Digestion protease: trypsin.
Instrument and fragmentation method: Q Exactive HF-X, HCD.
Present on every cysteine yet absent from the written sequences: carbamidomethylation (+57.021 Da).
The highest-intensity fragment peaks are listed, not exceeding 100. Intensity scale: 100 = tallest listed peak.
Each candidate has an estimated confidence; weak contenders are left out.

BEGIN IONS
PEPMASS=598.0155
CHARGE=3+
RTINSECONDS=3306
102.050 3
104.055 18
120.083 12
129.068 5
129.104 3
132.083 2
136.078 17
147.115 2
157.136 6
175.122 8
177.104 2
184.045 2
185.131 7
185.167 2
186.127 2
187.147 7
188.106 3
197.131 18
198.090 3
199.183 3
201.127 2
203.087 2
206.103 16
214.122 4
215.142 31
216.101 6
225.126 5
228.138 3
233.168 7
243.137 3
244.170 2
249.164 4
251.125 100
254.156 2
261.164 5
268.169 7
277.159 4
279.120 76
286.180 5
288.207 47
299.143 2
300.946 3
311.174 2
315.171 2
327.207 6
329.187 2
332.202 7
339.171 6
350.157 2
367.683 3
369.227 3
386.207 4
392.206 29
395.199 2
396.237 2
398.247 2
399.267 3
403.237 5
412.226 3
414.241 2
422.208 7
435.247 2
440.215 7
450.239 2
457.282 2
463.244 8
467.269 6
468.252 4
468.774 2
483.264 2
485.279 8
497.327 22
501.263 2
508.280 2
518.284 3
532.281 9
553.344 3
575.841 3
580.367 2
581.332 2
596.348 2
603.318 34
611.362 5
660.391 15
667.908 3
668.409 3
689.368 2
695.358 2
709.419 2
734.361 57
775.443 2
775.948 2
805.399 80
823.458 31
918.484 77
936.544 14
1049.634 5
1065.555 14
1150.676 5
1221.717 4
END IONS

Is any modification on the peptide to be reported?
No.

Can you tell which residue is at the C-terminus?
K (lysine).

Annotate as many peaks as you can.
y_1+ 147.115
y_2+ 244.170
y_4+ 497.327
y_4++ 249.164
y_5+ 660.391
y_6+ 823.458
y_7+ 936.544
y_7++ 468.774
y_8+ 1049.634
y_9+ 1150.676
y_9++ 575.841
y_10+ 1221.717
y_10++ 611.362
y_11++ 667.908
b_2+ 243.137
y_1-H2O+ 129.104
y_12-H2O++ 709.419
b_2-H2O+ 225.126
b_3-H2O+ 339.171
b_4-H2O+ 440.215
a_2+ 215.142
a_3+ 329.187
Imm-Y 136.078
y_11++ isotope 668.409

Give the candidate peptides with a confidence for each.
EINTLATLIYYPRPK (99%)
Probable second peptide in the scan: MFLAMAEDIR, 2+, precursor 598.80. Ions: y_1+ 175.122, b_2+ 279.120, y_2+ 288.207, b_3+ 392.206, y_3+ 403.237, b_4+ 463.244, y_4+ 532.281, y_5+ 603.318, y_6+ 734.361, y_7+ 805.399, y_8+ 918.484, y_9+ 1065.555